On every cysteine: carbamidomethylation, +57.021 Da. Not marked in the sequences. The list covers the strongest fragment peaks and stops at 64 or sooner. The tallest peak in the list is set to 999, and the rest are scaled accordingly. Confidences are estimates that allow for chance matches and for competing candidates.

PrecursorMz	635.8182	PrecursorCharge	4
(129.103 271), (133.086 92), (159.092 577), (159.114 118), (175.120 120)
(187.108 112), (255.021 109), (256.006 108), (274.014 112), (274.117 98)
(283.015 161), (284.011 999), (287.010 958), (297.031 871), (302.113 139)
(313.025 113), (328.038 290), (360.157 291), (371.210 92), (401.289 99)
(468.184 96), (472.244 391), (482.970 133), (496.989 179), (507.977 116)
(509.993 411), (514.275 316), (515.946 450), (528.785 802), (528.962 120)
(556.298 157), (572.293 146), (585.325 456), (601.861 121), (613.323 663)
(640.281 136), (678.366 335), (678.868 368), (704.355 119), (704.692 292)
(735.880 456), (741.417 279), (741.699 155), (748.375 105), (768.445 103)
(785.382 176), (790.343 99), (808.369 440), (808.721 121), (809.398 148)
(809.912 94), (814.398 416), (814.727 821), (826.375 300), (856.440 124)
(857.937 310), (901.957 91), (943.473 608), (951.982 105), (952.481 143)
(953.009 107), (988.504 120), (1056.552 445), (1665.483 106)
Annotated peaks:
y1 +R: 175.120
y4 +PFH: 556.298
y5 +G: 613.323
y6 +K: 741.417
y6^2: 371.210
y7 +D: 856.440
y8 +S: 943.473
y8^2: 472.244
y9 +L: 1056.552
y9^2: 528.785
y10^2 +L: 585.325
y11^2 +W: 678.366
y12^2 +D: 735.880
y13^2 +F: 809.398
y14^2 +P: 857.937
y14^3: 572.293
y16^2 +TS: 951.982
y18^3 +HA: 704.355
y20^3 +DQ: 785.382
y21^3 +S: 814.398
b2 +VS: 187.108
b8: 826.375
b8-H2O: 808.369
a2: 159.114
DW-CO internal: 274.117
DW internal: 302.113
PFD internal: 360.157
SDQH internal: 468.184
imm W: 159.092
y11^2 iso1: 678.868
y18^3 iso1: 704.692
y21^3 iso1: 814.727
y16^2 iso1: 952.481
Candidate: VSDQHATSPFDWLLSDKGPFHR
Conf.: very strong
Modifications: none
Molecular formula: C115H166N32O34
Precursor error: +7.6 ppm
Cleavages seen: 16 of 21
Organism: Homo sapiens
Neutral mass: 2539.244 Da

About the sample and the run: The sample analysed here came from Homo sapiens. Which fragmentation method? HCD.